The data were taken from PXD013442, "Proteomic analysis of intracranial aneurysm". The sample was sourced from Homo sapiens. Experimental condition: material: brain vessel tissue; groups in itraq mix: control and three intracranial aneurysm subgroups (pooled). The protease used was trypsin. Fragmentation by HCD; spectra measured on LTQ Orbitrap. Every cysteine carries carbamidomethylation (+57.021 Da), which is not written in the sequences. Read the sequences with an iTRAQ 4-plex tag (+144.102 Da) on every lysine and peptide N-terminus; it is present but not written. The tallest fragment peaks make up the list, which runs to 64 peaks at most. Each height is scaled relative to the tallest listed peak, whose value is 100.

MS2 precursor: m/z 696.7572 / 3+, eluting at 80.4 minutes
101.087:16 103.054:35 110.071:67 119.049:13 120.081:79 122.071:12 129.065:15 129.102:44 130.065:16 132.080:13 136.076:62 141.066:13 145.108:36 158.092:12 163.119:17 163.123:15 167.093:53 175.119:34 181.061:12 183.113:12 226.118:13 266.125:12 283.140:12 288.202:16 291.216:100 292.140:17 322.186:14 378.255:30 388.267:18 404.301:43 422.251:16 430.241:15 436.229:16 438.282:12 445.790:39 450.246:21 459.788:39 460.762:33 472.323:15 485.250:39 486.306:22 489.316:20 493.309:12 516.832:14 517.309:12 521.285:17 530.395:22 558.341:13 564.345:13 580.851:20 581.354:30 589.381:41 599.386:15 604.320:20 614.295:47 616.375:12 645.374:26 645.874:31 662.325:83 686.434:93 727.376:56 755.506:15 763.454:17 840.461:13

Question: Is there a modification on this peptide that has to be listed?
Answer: No reportable modification.

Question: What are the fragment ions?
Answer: 291.216 = y1 +K; 404.301 = y2 +L; 589.381 = y4 +GQ; 686.434 = y5 +P; 530.395 = b2 +LK; 755.506 = b4 +PQ; 378.255 = b4++; 459.788 = b5++ +Y; 580.851 = b7++ +LE; 645.374 = b8++ +E; 283.140 = PGQ internal; 136.076 = imm(Y); 145.108 = intact tag; 645.874 = b8++ iso1

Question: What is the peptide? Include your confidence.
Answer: LKPQYLEELPGQLK (0.99)